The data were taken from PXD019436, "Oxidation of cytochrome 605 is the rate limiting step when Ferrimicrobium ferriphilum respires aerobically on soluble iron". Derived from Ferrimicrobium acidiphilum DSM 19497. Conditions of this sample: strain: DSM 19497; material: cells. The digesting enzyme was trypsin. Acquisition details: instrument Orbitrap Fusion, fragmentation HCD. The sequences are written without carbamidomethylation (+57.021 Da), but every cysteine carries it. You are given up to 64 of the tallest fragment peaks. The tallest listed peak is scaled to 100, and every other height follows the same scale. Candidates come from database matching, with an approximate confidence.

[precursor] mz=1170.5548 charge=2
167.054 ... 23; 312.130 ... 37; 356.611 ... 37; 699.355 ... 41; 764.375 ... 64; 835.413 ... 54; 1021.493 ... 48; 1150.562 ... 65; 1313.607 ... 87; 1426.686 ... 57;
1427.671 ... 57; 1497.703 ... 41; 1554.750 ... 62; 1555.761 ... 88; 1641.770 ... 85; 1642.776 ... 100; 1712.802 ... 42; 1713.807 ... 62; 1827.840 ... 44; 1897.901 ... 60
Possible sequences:
  ANGSIANASGALYEWAGGYAFHL | 0.90
Error: -0.9 ppm | Explained intensity: 80% | Backbone bonds with an ion: 10 of 22 | Protein match: Uncharacterized protein (FEAC_09450, A0A0D8FVC6) | Residues whose order the peaks leave open: A1-I5, A6-N7, Y13-E14, G17-L23
Fragment assignments: 312.13 [b(4)-H2O]; 699.36 [b(8)]; 764.38 [y(7)]; 835.41 [y(8)]; 1021.49 [y(9)]; 1313.61 [y(11)]; 1426.69 [y(12)]; 1497.70 [y(13)]; 1554.75 [y(14)]; 1555.76 [y(14)+i]; 1641.77 [y(15)]; 1642.78 [y(15)+i]; 1712.80 [y(16)]; 1713.81 [y(16)+i]; 1897.90 [y(18)]